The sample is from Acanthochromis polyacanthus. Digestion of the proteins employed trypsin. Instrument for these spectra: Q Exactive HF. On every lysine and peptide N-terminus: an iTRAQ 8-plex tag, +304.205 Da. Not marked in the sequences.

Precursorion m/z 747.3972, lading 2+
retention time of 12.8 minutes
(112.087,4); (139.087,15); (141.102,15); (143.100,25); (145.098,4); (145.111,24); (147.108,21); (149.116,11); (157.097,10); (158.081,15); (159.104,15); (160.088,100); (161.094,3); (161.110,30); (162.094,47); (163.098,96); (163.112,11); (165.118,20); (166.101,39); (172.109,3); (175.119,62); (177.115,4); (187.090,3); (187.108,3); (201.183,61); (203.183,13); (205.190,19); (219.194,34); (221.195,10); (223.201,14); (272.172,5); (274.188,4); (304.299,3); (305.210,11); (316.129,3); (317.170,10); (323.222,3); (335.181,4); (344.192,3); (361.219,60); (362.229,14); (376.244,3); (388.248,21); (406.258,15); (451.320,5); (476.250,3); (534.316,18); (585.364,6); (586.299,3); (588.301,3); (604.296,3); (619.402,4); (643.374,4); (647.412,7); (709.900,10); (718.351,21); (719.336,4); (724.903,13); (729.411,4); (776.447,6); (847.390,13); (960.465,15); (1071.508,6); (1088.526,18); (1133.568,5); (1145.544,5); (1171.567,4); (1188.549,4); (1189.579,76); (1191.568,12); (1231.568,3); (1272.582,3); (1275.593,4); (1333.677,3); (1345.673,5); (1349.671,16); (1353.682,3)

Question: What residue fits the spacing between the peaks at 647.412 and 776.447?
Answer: Subtraction gives 129.035, which matches the residue mass of glutamate (E) (129.043).

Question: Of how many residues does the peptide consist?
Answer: 10 amino acid residues.

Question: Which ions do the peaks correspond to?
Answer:
immonium R-NH3	112.09
y1	175.12
y2	274.19
tag ion	305.21
y3-NH3	344.19
y3	361.22
b1	406.26
y4	476.25
b2	534.32
y5-H2O	586.30
y5	604.30
a3	619.40
b3	647.41
y6	718.35
b4	776.45
y7	847.39
y8	960.47
y9-NH3	1071.51
y9	1088.53
b7	1133.57

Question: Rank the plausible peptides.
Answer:
  TQLENQDSVR (confident)

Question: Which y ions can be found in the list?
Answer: y1, y2, y3, y4, y5, y6, y7, y8 and y9.

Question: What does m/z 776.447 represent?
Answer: The ion at m/z 776.447 is b4, corresponding to the first 4 residues (TQLE), charge 1+.

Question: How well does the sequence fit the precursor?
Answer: m/z calculated: 747.3967. Resulting error: +0.7 ppm.